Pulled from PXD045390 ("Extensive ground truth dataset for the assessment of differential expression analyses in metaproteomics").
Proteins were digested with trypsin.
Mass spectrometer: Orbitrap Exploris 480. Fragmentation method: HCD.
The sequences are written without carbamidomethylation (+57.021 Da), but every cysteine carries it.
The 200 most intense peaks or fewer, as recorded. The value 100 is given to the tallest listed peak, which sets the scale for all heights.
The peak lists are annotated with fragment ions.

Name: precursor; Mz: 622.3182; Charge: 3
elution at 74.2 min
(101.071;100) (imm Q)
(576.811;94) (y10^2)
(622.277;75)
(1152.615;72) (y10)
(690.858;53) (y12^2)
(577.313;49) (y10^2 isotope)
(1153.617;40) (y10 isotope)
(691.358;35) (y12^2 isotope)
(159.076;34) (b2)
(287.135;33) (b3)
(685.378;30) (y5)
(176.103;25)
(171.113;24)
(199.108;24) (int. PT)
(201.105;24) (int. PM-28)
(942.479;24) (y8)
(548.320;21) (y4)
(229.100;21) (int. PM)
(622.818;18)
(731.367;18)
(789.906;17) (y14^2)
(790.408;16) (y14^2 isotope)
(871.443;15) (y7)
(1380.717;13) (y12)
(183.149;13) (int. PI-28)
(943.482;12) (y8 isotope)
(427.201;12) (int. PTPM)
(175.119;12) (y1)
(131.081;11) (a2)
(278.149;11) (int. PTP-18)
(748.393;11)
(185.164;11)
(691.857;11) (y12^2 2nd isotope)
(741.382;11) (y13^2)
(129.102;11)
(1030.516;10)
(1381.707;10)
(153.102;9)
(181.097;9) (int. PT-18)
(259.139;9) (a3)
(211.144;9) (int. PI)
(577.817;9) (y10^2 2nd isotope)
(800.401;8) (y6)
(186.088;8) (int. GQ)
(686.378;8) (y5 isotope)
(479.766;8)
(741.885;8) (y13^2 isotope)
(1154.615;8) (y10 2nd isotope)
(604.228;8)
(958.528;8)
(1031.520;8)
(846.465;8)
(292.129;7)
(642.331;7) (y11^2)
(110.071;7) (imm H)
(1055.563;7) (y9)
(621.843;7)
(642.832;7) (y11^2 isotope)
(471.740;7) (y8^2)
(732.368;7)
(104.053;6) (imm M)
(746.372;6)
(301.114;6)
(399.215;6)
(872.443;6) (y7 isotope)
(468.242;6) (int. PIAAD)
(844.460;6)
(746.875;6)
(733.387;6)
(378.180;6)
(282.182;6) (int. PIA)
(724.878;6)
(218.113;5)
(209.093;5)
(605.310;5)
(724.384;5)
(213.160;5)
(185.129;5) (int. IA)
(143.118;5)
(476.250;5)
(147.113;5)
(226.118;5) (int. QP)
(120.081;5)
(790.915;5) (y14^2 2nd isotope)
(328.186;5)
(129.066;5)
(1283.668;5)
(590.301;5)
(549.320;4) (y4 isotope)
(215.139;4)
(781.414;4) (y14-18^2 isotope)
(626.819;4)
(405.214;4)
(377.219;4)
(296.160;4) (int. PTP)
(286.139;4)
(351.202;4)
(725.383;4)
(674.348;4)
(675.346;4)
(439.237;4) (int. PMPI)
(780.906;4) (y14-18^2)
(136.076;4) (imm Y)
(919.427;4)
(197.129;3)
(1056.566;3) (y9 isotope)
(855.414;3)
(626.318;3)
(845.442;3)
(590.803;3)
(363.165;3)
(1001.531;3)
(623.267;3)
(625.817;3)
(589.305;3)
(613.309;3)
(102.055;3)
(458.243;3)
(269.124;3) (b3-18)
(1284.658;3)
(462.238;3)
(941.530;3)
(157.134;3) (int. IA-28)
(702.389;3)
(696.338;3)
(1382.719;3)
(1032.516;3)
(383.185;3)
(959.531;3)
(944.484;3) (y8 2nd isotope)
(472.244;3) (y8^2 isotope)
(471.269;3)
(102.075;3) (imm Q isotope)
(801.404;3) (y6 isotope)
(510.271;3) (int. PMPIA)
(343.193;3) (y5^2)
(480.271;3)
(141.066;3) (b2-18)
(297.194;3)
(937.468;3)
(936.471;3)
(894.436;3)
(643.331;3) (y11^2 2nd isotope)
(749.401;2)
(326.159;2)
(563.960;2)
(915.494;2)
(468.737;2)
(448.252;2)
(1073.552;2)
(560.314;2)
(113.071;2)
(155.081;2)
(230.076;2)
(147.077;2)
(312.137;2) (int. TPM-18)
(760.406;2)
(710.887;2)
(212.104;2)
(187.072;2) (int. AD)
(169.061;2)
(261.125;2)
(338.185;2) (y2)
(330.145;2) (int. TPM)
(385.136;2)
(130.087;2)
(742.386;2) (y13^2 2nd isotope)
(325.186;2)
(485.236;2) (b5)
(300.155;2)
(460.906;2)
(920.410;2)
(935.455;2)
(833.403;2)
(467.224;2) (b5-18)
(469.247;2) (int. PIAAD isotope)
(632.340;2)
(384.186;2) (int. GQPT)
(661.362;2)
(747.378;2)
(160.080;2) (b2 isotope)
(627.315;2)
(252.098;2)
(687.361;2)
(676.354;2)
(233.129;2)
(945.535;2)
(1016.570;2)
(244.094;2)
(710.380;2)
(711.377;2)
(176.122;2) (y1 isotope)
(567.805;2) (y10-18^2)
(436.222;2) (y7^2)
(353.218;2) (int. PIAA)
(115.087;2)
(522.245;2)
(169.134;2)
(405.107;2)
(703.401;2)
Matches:
- TGQPTPMPIAADHPLYR: 0.99
PTMs: none; Intensity explained: 63%; Bonds covered: 14 of 16; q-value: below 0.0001; Stretches of unproven order: T1-G2, P14-L15
Probable co-eluting peptide: GLDPISTGQLSR, 2+, precursor 622.34. Ions: 171.113 (b2) | 286.139 (b3) | 560.314 (y5) | 661.362 (y6) | 748.393 (y7) | 958.528 (y9) | 1073.552 (y10)